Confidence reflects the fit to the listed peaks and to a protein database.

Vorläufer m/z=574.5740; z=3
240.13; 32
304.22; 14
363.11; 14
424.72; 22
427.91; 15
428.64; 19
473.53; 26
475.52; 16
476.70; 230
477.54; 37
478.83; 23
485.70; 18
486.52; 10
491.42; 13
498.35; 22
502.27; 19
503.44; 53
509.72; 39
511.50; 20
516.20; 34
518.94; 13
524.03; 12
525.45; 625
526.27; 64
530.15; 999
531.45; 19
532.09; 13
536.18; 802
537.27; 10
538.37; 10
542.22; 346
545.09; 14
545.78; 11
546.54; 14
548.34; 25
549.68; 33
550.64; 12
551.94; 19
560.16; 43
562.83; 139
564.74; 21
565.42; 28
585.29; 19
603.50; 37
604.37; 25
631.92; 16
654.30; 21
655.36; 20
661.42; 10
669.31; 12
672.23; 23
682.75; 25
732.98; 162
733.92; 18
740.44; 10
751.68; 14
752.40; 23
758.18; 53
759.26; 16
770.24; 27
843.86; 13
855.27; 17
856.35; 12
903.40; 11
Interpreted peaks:
| m/z | ion |
|---|---|
| 548.34 | y4 |
| 476.70 | y8++ |
| 560.16 | y9++ +S(+79.97) |
| 732.98 | y12++ +EES |
| 516.20 | b4 |
| 770.24 | b6 +SS(+79.97) |
| 530.15 | y4-H2O |
| 240.13 | b2-H2O |
| 672.23 | b6-H3PO4 |
| 542.22 | precursor-H3PO4+++ |
Matches:
1. EKEESS(+79.97)PPPISFS(+79.97)K	75%
2. EKEESS(+79.97)PPPIS(+79.97)FSK	20%
The doubt is over which residue is modified.
Observed mass: 1720.700 Da

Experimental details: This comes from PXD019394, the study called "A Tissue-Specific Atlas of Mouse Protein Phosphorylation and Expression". Sample: Mus musculus. Conditions of this sample: run type: fraction series; material: testis; extract: phosphopeptides, SCX-IMAC enrichment; fraction: 6. Proteins were subjected to digestion with trypsin. Instrument: LTQ Orbitrap (fragmentation by CID). Low-resolution MS/MS; allow 0.5 m/z on fragment masses.